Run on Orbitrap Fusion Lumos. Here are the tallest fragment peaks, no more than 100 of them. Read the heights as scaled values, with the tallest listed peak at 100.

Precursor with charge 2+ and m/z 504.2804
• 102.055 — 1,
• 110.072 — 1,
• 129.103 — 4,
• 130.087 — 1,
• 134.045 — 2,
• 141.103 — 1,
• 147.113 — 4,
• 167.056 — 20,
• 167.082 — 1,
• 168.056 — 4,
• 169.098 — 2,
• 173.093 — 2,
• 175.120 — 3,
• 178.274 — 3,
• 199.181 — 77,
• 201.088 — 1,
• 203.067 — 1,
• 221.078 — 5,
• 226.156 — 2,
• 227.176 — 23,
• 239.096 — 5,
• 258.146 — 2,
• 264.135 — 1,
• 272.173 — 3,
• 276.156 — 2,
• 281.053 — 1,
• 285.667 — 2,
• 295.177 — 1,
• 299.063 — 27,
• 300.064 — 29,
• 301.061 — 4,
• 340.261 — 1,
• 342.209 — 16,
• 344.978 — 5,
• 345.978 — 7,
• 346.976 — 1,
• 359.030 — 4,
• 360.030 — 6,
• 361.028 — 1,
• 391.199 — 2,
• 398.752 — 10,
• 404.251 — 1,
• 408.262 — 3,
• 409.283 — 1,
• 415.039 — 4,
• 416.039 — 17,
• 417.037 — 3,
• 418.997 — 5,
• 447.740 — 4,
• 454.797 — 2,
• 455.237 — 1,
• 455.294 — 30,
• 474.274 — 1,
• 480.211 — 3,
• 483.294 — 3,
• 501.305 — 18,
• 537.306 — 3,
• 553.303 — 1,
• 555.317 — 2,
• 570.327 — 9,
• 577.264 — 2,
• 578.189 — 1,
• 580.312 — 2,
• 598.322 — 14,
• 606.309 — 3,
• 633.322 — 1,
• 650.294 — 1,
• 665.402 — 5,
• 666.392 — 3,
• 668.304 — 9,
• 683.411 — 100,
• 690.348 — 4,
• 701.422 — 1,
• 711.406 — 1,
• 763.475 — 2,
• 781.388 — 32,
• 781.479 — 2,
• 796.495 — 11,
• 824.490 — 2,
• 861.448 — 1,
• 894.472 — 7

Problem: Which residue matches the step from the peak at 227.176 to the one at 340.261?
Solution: Gap of 113.085 observed, consistent with residue mass 113.084 for leucine or isoleucine (L/I).

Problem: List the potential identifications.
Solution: LILS[Phospho]PKEK, very high

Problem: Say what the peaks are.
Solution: 102.055 (E immonium), 129.103 (y1-H2O), 130.087 (y1-NH3), 147.113 (y1), 199.181 (a2), 226.156 (int PK), 227.176 (b2), 258.146 (y2-H2O), 276.156 (y2), 285.667 (y5-H3PO4 2+), 340.261 (b3), 342.209 (y6-H3PO4 2+), 391.199 (y6 2+), 398.752 (y7-H3PO4 2+), 404.251 (y3), 409.283 (b4-H3PO4), 447.740 (y7 2+), 455.294 (precursor-H3PO4 2+), 483.294 (y4-H2O), 501.305 (y4), 570.327 (y5-H3PO4), 650.294 (y5-H2O), 668.304 (y5), 683.411 (y6-H3PO4), 763.475 (b7-H3PO4), 781.388 (y6), 796.495 (y7-H3PO4), 861.448 (b7), 894.472 (y7)

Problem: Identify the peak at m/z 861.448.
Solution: The ion observed at m/z 861.448 is b7. It represents the first 7 residues (LILSPKE), charge 1+.

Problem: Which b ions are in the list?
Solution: b2, b3 and b7.